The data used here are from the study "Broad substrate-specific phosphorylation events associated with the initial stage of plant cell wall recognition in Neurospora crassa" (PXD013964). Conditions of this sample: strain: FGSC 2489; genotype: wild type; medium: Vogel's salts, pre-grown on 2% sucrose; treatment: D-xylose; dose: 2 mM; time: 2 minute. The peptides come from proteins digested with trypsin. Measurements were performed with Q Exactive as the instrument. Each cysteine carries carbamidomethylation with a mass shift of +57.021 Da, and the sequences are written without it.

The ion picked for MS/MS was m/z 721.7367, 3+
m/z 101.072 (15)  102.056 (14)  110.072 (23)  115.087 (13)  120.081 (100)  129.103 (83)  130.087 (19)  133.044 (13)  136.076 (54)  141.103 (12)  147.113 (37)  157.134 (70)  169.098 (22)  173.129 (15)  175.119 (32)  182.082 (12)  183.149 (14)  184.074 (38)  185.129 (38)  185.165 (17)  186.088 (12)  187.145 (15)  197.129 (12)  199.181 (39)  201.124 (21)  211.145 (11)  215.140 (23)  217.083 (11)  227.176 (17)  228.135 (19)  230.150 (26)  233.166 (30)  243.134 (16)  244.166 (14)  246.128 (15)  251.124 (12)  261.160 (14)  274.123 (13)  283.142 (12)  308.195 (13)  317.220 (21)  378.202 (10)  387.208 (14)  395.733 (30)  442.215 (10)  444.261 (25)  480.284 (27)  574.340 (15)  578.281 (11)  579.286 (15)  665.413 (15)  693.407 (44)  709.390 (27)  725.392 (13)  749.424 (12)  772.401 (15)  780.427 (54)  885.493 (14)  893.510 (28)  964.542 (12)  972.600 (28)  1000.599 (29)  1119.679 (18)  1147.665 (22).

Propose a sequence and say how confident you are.
- TKTPALCLINSAIATQYGLK, 99%

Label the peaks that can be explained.
y1-H2O: 129.103
imm Y: 136.076
y7: 780.427
y1: 147.113
y8: 893.510
y6: 709.390
y4: 480.284
b2: 230.150
y3: 317.220
y1-NH3: 130.087
imm Q: 101.072
b7: 772.401
b8: 885.493
int. LCL: 387.208
imm C(cam): 133.044
y9: 964.542
int. PALC: 442.215

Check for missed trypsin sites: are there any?
The chain stayed uncut after K2, which makes 1.

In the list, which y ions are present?
y1, y3, y4, y6, y7, y8 and y9.

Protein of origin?
Chromatin remodeling complex subunit (NCU08840, Q7S8X5), residues 163 to 182.

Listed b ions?
b2, b7 and b8.